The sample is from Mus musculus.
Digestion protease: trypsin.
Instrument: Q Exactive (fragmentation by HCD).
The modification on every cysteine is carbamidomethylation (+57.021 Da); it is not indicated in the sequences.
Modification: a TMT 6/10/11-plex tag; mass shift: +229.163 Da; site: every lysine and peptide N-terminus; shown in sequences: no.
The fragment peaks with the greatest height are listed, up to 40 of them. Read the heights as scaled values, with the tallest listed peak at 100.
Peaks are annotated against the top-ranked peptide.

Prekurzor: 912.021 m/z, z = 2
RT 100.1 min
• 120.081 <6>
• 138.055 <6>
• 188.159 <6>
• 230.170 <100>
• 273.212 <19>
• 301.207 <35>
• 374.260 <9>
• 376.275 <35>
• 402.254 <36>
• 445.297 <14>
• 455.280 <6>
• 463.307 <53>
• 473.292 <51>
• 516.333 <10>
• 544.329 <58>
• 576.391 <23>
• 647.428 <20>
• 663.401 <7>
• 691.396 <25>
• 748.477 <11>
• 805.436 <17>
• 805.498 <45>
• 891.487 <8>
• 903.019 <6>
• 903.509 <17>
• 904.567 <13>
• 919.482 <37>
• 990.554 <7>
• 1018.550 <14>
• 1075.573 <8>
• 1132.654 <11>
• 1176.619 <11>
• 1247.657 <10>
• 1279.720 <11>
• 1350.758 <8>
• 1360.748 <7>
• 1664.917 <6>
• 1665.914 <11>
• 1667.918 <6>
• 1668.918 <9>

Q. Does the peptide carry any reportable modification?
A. No modification to report.

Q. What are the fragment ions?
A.
- y1 +K, 376.275
- y2 +S, 463.307
- y3 +I, 576.391
- y4 +A, 647.428
- y5 +T, 748.477
- y6 +G, 805.498
- y7 +V, 904.567
- y9 +NN, 1132.654
- y10 +F, 1279.720
- y11 +A, 1350.758
- b1 +A, 301.207
- b2 +T, 402.254
- b3 +A, 473.292
- b4 +A, 544.329
- b5 +F, 691.396
- b6 +N, 805.436
- b7 +N, 919.482
- b8 +V, 1018.550
- b9 +G, 1075.573
- b10 +T, 1176.619
- b11 +A, 1247.657
- b12 +I, 1360.748
- b3-H2O, 455.280
- a1, 273.212
- a2, 374.260
- a3, 445.297
- a4, 516.333
- a5, 663.401
- a7, 891.487
- a8, 990.554
- prec-H2O²⁺, 903.019
- prec-NH3²⁺, 903.509
- immonium F, 120.081
- tag ion, 230.170

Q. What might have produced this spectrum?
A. ATAAFNNVGTAISK
Est. probability: 0.99

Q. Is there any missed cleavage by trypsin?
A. The peptide contains none.

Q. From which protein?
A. Tumor protein D53 (Tpd52l1, O54818), residues 110 to 123.